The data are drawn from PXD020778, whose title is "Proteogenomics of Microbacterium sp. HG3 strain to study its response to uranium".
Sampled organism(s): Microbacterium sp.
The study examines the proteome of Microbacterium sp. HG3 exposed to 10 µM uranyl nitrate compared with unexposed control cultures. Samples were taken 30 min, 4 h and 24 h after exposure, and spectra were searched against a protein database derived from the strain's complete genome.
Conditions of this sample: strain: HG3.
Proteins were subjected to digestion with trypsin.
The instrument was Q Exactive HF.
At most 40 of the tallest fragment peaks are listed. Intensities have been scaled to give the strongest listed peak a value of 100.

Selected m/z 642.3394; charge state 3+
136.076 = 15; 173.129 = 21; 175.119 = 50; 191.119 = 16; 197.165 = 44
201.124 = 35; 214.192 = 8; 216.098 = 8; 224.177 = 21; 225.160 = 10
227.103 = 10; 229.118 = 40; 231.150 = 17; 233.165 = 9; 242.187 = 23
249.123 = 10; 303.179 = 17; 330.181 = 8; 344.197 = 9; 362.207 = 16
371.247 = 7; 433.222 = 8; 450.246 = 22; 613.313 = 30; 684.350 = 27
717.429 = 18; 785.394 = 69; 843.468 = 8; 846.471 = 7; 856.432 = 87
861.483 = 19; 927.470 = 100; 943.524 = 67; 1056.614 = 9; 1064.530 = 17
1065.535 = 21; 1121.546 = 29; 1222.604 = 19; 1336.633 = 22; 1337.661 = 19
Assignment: KLFTVNTGHAATAYFGAR
ID confidence: secure
Could also be: -
Formula: C88H133N25O24 | Monoisotopic mass: 1923.9955 Da | Matched intensity: 74% | Neutral mass: 1923.996 Da | Residues whose order the peaks leave open: K1-L2, F3-V5, G16-A17
Peaks accounted for: y1 (175.119), y3 (303.179), y4 (450.246), y5 (613.313), y6 (684.350), y7 (785.394), y8 (856.432), y9 (927.470), y10 (1064.530), y11 (1121.546), y12 (1222.604), y13 (1336.633), b2 (242.187), b8 (861.483), y4-NH3 (433.222), b2-H2O (224.177), b2-NH3 (225.160), b3-H2O (371.247), b8-H2O (843.468), a2 (214.192), internal-TV-CO (173.129), internal-TV (201.124), internal-NT (216.098), internal-FT (249.123), internal-LFT-H2O (344.197), internal-LFT (362.207), imm Y (136.076), y10 isotope (1065.535)